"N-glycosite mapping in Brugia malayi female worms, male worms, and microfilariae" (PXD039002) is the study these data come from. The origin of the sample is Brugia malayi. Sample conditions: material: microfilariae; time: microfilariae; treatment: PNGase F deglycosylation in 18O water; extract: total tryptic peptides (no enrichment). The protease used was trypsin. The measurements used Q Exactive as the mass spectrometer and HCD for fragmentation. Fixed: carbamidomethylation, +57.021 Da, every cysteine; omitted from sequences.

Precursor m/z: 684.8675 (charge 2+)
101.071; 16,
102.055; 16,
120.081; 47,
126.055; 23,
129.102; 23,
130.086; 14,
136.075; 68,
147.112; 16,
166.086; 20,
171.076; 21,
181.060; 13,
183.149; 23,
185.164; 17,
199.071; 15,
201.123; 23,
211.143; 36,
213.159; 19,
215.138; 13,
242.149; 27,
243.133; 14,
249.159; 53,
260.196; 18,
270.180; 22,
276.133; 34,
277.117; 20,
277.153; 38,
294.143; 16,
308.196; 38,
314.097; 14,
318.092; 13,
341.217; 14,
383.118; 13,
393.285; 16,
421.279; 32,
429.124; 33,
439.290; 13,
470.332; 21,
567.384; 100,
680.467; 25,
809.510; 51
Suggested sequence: ESDDIELPPLIK (near certain, 99%)
Calculated mass: 1367.7184 Da | Mass error: +1.5 ppm | Share of listed intensity explained: 41% | Residues whose order the peaks leave open: E1-I5, P9-L10
Interpreted peaks:
147.11	y1 +K
260.20	y2 +I
470.33	y4 +PL
567.38	y5 +P
680.47	y6 +L
809.51	y7 +E
129.10	y1-18
130.09	y1-17
199.07	b2-18
314.10	b3-18
429.12	b4-18
102.06	a1
308.20	internal LPP
318.09	internal SDD
421.28	internal LPPL